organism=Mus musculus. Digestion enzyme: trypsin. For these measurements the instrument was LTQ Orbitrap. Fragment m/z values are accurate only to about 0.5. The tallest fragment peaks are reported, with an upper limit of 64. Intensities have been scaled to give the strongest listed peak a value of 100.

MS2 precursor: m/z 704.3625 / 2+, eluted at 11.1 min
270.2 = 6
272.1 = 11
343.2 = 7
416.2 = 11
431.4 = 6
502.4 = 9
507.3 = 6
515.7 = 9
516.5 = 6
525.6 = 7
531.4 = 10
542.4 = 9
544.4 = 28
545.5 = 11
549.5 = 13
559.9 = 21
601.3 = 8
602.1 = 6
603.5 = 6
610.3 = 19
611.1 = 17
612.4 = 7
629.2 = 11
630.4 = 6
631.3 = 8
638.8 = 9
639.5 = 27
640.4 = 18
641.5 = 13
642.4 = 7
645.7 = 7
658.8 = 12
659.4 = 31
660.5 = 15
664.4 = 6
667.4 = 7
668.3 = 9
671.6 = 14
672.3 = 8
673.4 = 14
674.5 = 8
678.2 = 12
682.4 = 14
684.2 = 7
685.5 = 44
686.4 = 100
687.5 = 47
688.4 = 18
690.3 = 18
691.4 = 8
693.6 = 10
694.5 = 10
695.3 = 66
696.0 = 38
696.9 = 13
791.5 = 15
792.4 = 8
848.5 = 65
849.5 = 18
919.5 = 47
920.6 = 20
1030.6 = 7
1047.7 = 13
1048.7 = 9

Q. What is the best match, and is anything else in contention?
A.
1. TSTAQAGTSTAQKR	secure, 99%

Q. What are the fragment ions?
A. 272.1 -> b3-18; 343.2 -> b4-18; 431.4 -> y3; 502.4 -> y4; 542.4 -> b6-18; 559.9 -> y11^2; 603.5 -> y5; 610.3 -> y12^2; 672.3 -> y6-18; 673.4 -> y6-17; 690.3 -> y6; 691.4 -> y6 iso1; 695.3 -> parent-18^2; 791.5 -> y7; 792.4 -> y7 iso1; 848.5 -> y8; 849.5 -> y8 iso1; 919.5 -> y9; 920.6 -> y9 iso1; 1030.6 -> y10-17; 1047.7 -> y10; 1048.7 -> y10 iso1

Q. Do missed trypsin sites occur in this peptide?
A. Count: 1. Location: after K13.

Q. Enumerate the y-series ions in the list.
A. y3, y4, y5, y6, y7, y8, y9, y10, y11 and y12.